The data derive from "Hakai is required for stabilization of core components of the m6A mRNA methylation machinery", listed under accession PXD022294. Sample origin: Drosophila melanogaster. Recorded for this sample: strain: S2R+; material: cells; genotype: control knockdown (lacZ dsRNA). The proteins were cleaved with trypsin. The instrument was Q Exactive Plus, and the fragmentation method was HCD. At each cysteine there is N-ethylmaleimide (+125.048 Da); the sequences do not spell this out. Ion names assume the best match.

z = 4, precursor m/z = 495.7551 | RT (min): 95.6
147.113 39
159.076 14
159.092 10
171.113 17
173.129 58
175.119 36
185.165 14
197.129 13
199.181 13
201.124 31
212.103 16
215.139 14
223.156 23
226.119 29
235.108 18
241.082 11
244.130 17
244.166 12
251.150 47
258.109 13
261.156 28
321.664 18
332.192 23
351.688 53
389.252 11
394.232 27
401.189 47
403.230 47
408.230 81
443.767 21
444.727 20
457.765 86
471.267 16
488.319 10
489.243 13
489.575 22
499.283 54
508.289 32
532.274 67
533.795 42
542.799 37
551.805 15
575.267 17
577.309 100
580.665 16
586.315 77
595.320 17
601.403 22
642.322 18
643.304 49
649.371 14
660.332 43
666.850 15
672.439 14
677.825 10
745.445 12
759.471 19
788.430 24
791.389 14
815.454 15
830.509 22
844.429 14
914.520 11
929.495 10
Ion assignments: y1 at 147.113, int LG at 171.113, int VT-CO at 173.129, int VT at 201.124, a2 at 223.156, y2-NH3 at 244.130, b2 at 251.150, int QE at 258.109, y2 at 261.156, y6-H2O(2+) at 321.664, y3 at 332.192, b7(2+) at 351.688, y4 at 403.230, b8(2+) at 408.230, b9(2+) at 457.765, b10-H2O(2+) at 499.283, b5 at 508.289, y5 at 532.274, b11-H2O(2+) at 542.799, b11(2+) at 551.805, b12-H2O(2+) at 586.315, b12(2+) at 595.320, y6-H2O at 642.322, y6-NH3 at 643.304, y6 at 660.332, b8 at 815.454, b9 at 914.520
Peptide call: HLLGSHGLVTSSMQEAANK
Chance of being right: 99%
Formula: C83H138N26O28S
Calculated mass: 1978.9895 Da
Precursor error: +0.9 ppm
Matched intensity: 57%
Cleavages seen: 13 of 18
Precursor neutral mass: 1978.991 Da
Stretches of unproven order: H1-L2, L3-S5, H6-G7, T10-S11